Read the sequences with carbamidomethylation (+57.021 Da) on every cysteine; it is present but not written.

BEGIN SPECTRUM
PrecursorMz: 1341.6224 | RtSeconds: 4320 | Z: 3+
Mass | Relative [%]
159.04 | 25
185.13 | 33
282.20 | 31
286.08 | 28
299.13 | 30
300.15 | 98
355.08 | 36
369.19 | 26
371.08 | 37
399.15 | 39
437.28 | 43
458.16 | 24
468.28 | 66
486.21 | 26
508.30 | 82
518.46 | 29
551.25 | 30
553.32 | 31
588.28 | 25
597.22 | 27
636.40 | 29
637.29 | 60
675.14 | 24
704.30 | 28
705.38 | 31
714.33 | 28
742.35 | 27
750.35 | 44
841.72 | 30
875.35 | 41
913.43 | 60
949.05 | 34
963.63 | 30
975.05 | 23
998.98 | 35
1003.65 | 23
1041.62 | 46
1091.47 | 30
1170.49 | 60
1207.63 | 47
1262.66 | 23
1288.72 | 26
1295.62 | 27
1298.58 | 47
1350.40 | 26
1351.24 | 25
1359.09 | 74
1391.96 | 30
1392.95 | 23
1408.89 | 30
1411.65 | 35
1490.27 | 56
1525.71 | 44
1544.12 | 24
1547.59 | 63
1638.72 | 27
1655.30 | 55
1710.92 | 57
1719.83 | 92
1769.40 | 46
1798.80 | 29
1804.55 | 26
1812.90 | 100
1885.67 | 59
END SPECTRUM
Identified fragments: 185.13: y1, 437.28: y3, 508.30: y4, 637.29: y5, 750.35: y6, 913.43: y7, 1041.62: y8, 1170.49: y9, 1298.58: y10, 1411.65: y11, 1525.71: y12, 1638.72: y13, 1798.80: y14, 1359.09: y22++, 1408.89: y23++, 1490.27: y24++, 1547.59: y25++, 1655.30: y27++, 1719.83: y28++, 1769.40: y29++, 1812.90: y30++, 399.15: b4, 486.21: b5, 714.33: b7, 1207.63: b11, 468.28: b5-H2O, 458.16: a5, 300.15: y2 or b3
Candidates:
- LGEVSVESENYVQAVEEFQSCLNLQEQYLEAHDR[Label:13C(6)15N(4)] [secure, 99%]
Modifications: a heavy SILAC label on R34 | Formula: C166[13C]6H262N42[15N]4O63S | Mass error: -1.5 ppm | Cleavages seen: 21 of 33 | Source protein: Nuclear autoantigenic sperm protein (NASP, P49321) | Protein's organism: Homo sapiens

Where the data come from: This sample is of Homo sapiens origin. enzyme=trypsin. Measured on Orbitrap Ascend (HCD). Low-resolution MS/MS; allow 0.5 m/z on fragment masses.